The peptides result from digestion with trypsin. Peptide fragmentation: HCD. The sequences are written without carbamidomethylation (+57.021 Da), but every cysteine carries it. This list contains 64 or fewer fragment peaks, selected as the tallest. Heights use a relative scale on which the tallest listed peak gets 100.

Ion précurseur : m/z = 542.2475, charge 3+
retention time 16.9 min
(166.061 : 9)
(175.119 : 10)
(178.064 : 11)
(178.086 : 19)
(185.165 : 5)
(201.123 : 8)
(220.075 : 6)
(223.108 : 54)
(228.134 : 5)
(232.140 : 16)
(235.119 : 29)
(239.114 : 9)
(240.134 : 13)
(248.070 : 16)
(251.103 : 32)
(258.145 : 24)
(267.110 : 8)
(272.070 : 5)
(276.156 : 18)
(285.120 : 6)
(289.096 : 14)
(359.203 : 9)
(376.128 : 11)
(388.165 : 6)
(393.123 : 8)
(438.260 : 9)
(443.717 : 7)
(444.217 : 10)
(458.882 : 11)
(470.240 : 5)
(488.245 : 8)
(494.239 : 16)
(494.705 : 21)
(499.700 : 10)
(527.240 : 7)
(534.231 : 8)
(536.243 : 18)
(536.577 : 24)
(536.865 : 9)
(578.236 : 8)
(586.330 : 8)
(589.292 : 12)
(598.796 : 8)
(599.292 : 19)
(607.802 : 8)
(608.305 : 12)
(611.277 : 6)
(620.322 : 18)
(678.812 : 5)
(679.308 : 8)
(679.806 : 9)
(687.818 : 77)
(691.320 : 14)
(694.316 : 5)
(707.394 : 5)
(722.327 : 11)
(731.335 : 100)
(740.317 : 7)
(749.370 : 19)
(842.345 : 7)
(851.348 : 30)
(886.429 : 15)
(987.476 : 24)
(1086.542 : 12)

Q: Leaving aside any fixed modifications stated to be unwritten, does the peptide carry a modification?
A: No, there is none to report.

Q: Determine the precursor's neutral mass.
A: The value is 1623.721 Da, the product of (m/z − 1.00728) and 3.

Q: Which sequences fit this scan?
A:
1) YSCQVTHEGSTVEK: 0.99

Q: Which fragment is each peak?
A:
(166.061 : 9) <unassigned>
(175.119 : 10) <unassigned>
(178.064 : 11) <unassigned>
(178.086 : 19) <unassigned>
(185.165 : 5) <unassigned>
(201.123 : 8) <internal VT>
(220.075 : 6) <internal SC-CO>
(223.108 : 54) <a2>
(228.134 : 5) <internal QV>
(232.140 : 16) <unassigned>
(235.119 : 29) <unassigned>
(239.114 : 9) <internal TH>
(240.134 : 13) <unassigned>
(248.070 : 16) <internal SC>
(251.103 : 32) <b2>
(258.145 : 24) <y2-H2O>
(267.110 : 8) <internal HE>
(272.070 : 5) <unassigned>
(276.156 : 18) <y2>
(285.120 : 6) <unassigned>
(289.096 : 14) <internal CQ>
(359.203 : 9) <unassigned>
(376.128 : 11) <internal SCQ>
(388.165 : 6) <internal CQV>
(393.123 : 8) <b3-H2O>
(438.260 : 9) <unassigned>
(443.717 : 7) <y8²⁺>
(444.217 : 10) <unassigned>
(458.882 : 11) <y12³⁺>
(470.240 : 5) <unassigned>
(488.245 : 8) <unassigned>
(494.239 : 16) <y9²⁺>
(494.705 : 21) <unassigned>
(499.700 : 10) <unassigned>
(527.240 : 7) <unassigned>
(534.231 : 8) <unassigned>
(536.243 : 18) <precursor-H2O³⁺>
(536.577 : 24) <precursor-NH3³⁺>
(536.865 : 9) <unassigned>
(578.236 : 8) <unassigned>
(586.330 : 8) <unassigned>
(589.292 : 12) <unassigned>
(598.796 : 8) <y11-H2O²⁺>
(599.292 : 19) <y11-NH3²⁺>
(607.802 : 8) <y11²⁺>
(608.305 : 12) <y11²⁺ iso1>
(611.277 : 6) <unassigned>
(620.322 : 18) <y6>
(678.812 : 5) <y12-H2O²⁺>
(679.308 : 8) <y12-NH3²⁺>
(679.806 : 9) <y12-NH3²⁺ iso1>
(687.818 : 77) <y12²⁺>
(691.320 : 14) <unassigned>
(694.316 : 5) <unassigned>
(707.394 : 5) <unassigned>
(722.327 : 11) <y13-H2O²⁺>
(731.335 : 100) <y13²⁺>
(740.317 : 7) <unassigned>
(749.370 : 19) <y7>
(842.345 : 7) <unassigned>
(851.348 : 30) <unassigned>
(886.429 : 15) <y8>
(987.476 : 24) <y9>
(1086.542 : 12) <y10>